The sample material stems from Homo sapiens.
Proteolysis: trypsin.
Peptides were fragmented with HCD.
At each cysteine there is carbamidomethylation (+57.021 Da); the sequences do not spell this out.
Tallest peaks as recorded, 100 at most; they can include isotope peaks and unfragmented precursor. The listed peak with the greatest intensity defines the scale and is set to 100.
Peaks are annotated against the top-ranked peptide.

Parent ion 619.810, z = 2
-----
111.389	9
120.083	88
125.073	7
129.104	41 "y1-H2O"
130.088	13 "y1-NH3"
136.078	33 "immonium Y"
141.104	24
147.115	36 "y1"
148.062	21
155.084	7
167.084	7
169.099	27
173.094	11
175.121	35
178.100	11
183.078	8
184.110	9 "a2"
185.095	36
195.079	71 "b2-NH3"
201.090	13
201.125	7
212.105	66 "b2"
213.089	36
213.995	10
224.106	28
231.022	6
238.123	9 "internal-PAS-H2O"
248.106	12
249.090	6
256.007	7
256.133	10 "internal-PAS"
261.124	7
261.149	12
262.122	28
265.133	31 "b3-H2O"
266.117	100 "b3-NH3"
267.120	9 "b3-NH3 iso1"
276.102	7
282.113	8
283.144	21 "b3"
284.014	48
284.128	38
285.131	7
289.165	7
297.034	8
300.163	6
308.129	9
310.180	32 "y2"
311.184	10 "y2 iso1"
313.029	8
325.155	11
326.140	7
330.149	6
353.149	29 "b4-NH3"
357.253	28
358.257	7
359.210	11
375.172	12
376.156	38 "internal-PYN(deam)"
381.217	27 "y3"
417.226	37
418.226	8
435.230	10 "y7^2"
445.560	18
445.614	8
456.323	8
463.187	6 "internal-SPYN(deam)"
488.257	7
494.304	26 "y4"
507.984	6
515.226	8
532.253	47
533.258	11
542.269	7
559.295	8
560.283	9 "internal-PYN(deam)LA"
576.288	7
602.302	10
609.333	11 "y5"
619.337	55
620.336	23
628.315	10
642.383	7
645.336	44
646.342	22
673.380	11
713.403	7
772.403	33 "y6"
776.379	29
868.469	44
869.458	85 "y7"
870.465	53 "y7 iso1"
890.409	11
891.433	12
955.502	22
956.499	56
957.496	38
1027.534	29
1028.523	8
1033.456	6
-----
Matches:
1. NPASPYN(deam)LAYK - 0.99
Formula: C57H83N13O18 | Calculated monoisotopic mass: 1237.5979 Da | Bond coverage: 9 of 10 | Protein's organism: Homo sapiens | Neutral mass: 1237.605 Da | Order taken from the database: N1-P2